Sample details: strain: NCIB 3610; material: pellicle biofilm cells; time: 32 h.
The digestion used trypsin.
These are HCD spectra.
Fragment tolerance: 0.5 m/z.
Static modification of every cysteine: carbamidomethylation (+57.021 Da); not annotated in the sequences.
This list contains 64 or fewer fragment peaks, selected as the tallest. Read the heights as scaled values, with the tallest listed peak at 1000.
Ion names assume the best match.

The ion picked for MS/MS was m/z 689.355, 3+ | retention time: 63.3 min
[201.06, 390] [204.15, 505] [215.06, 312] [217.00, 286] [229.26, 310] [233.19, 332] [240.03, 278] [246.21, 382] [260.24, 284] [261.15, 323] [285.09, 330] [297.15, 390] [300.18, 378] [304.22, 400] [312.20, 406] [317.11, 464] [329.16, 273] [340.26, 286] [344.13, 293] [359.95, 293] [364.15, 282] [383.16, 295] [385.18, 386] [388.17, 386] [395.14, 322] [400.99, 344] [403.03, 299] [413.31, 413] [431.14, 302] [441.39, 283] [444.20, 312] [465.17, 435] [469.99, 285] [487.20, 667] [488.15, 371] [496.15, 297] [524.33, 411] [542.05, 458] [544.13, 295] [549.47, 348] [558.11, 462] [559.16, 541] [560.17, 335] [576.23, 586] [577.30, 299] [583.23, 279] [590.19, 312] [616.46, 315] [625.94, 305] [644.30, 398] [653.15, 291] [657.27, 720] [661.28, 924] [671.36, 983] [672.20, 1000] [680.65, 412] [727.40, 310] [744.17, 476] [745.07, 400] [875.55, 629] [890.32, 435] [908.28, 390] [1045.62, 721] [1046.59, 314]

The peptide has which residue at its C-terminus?
Lysine (K).

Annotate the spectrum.
y2 = 204.15, y3 = 317.11, y4 = 388.17, y5 = 487.20, y6 = 616.46, y7 = 744.17, y10 = 1045.62, b8 = 908.28, b16^2 or y8 = 875.55, y10+i = 1046.59

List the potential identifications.
GTYTDEQIIGLMQEVALGK
Posterior probability: 0.99

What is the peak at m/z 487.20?
Peak m/z 487.20 -> y5: the last 5 residues (VALGK), charge 1+.

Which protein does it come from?
Polyketide synthase PksM (pksM, P40872), residues 4226 to 4244.

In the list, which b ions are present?
b8.